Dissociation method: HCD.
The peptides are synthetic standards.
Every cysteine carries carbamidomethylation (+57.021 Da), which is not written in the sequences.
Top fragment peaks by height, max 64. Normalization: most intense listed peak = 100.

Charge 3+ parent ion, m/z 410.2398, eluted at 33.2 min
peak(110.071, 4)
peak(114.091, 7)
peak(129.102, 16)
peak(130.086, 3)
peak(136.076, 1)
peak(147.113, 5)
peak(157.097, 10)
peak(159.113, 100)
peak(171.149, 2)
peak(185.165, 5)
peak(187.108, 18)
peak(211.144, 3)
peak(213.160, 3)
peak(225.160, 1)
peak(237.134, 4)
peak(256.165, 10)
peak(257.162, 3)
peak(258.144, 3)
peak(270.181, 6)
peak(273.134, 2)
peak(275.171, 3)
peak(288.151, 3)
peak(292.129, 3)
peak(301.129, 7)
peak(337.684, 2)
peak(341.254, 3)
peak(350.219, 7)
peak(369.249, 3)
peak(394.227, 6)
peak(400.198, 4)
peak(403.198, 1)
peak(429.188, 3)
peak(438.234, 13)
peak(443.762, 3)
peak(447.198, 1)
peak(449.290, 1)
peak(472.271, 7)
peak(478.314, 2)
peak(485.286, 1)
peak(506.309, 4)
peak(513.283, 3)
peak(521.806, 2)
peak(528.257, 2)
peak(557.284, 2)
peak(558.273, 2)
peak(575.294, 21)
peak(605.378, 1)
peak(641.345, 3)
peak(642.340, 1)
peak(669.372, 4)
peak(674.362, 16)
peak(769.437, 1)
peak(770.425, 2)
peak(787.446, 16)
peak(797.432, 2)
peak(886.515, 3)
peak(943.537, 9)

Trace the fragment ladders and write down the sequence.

Precursor record: m/z 410.2398 | charge 3+ | neutral mass 1227.698 Da.

Reading from the C-terminal end, the y series starts at water plus a proton (19.018):
y1 147.113: +128.095 = K
y2 275.171: +128.058 = Q
y3 438.234: +163.063 = Y
y4 575.294: +137.060 = H
y5 674.362: +99.068 = V
y6 787.446: +113.084 = L/I
y7 886.515: +99.069 = V
y8 943.537: +57.022 = G
Difference between MH+ and the last y ion: 285.17 = an unassigned stretch

Result: (285.17 Da)GVLVHYQK, incomplete where a mass is shown. Any L could be I.

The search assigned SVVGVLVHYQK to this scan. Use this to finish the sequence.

285.17: SVV, 285.169 by calculation
Its calculated mass is 1227.698 Da, and the precursor gives 1227.698.

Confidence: 0.99
Fragment ions: 147.113 [y1] | 275.171 [y2] | 438.234 [y3] | 575.294 [y4] | 288.151 [y4++] | 674.362 [y5] | 337.684 [y5++] | 787.446 [y6] | 394.227 [y6++] | 886.515 [y7] | 443.762 [y7++] | 943.537 [y8] | 472.271 [y8++] | 521.806 [y9++] | 187.108 [b2] | 129.102 [y1-H2O] | 130.086 [y1-NH3] | 257.162 [y2-H2O] | 258.144 [y2-NH3] | 557.284 [y4-H2O] | 770.425 [y6-NH3] | 159.113 [a2] | 157.097 [int. VG] | 185.165 [int. VL-CO] | 213.160 [int. VL] | 237.134 [int. VH] | 256.165 [int. VVG] | 270.181 [int. GVL] | 273.134 [int. HY-CO] | 292.129 [int. YQ] | 301.129 [int. HY] | 350.219 [int. LVH] | 369.249 [int. VGVL] | 400.198 [int. VHY] | 429.188 [int. HYQ] | 449.290 [int. VLVH] | 513.283 [int. LVHY] | 528.257 [int. VHYQ] | 110.071 [Imm-H] | 136.076 [Imm-Y]